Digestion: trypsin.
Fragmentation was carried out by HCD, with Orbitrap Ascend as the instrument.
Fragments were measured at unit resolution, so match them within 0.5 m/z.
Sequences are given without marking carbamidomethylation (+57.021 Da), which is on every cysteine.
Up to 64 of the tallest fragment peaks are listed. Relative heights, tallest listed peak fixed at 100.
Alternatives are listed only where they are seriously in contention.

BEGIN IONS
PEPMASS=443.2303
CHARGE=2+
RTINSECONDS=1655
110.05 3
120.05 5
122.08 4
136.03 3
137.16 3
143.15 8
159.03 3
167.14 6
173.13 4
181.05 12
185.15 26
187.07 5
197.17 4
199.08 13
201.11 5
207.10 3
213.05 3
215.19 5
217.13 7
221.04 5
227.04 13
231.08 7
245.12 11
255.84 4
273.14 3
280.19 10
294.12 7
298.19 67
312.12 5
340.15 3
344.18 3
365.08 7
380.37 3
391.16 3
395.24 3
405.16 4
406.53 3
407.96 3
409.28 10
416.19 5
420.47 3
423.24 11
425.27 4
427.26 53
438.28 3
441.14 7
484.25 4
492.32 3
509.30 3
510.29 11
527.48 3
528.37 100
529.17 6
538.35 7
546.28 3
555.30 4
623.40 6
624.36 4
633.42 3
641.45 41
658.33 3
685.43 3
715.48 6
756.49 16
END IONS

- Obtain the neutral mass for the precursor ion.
  By the relation M = (m/z − 1.00728) × 2, M is 884.446 Da.

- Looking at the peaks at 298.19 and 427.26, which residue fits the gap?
  The gap amounts to 129.07; the matching residue is glutamate (E) at residue mass 129.04.

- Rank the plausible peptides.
  - EDLTEIR(+10.01), 99%

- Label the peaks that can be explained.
  167.14: y1-H2O, 185.15: y1, 217.13: a2, 227.04: b2-H2O, 245.12: b2, 280.19: y2-H2O, 298.19: y2, 340.15: b3-H2O, 409.28: y3-H2O, 427.26: y3, 441.14: b4-H2O, 510.29: y4-H2O, 528.37: y4, 623.40: y5-H2O, 641.45: y5, 756.49: y6